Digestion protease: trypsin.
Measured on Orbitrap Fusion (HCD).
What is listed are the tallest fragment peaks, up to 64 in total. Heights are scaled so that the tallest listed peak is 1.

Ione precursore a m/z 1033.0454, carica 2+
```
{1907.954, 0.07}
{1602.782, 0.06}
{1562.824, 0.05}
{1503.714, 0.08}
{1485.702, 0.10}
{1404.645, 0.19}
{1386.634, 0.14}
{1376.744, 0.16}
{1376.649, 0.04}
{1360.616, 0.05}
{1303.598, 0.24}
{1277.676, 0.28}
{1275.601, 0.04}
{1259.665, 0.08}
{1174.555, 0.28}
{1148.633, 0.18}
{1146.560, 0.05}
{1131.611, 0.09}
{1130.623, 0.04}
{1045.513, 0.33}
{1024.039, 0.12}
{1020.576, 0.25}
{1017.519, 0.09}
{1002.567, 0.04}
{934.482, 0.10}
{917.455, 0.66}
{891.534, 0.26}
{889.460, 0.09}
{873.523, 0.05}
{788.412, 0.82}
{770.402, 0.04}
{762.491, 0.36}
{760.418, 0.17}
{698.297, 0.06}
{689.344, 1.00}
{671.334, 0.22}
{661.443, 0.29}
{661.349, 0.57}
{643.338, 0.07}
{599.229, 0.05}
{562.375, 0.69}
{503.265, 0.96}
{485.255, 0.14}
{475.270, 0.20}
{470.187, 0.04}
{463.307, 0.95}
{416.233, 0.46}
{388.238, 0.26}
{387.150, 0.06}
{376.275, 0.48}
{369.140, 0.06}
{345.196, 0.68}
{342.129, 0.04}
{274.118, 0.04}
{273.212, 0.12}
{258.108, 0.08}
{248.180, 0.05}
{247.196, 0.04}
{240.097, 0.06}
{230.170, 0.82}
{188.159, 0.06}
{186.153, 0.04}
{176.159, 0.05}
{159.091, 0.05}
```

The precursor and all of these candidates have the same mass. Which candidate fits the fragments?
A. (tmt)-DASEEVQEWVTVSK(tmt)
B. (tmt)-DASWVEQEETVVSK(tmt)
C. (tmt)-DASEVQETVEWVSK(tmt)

The answer is B.

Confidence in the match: 0.99
Assigned peaks: 159.09 [imm W]; 230.17 [intact tag]; 240.10 [internal EQ-H2O]; 258.11 [internal EQ]; 274.12 [internal SW]; 345.20 [b1]; 369.14 [internal EQE-H2O]; 376.28 [y1]; 387.15 [internal EQE]; 388.24 [a2]; 416.23 [b2]; 463.31 [y2]; 475.27 [a3]; 485.26 [b3-H2O]; 503.27 [b3]; 562.38 [y3]; 661.35 [a4]; 661.44 [y4]; 671.33 [b4-H2O]; 689.34 [b4]; 760.42 [a5]; 762.49 [y5]; 770.40 [b5-H2O]; 788.41 [b5]; 873.52 [y6-H2O]; 889.46 [a6]; 891.53 [y6]; 917.46 [b6]; 1002.57 [y7-H2O]; 1017.52 [a7]; 1020.58 [y7]; 1024.04 [parent-H2O(2+)]; 1045.51 [b7]; 1130.62 [y8-H2O]; 1131.61 [y8-NH3]; 1146.56 [a8]; 1148.63 [y8]; 1174.56 [b8]; 1259.67 [y9-H2O]; 1275.60 [a9]; 1277.68 [y9]; 1303.60 [b9]; 1376.65 [a10]; 1376.74 [y10]; 1386.63 [b10-H2O]; 1404.65 [b10]; 1485.70 [b11-H2O]; 1503.71 [b11]; 1562.82 [y11]; 1602.78 [b12]